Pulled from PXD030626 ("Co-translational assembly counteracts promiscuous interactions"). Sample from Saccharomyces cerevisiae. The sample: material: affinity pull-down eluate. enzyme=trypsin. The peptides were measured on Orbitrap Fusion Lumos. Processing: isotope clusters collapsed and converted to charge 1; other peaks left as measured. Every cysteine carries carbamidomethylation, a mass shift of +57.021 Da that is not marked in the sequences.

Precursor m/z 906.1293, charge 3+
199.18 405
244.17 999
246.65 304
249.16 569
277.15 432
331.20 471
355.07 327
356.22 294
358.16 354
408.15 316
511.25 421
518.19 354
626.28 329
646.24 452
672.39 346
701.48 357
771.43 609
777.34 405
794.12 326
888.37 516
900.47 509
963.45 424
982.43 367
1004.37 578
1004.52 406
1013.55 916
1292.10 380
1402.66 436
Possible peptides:
1) LLNGFMESAIVNEDGLLEGLDELPK (0.60)
What each peak is: {"244.17": "y2+", "1013.55": "y9+", "771.43": "y7+", "900.47": "y8+", "963.45": "b9+", "199.18": "a2+", "358.16": "int(LDE)", "356.22": "int(LLE)"}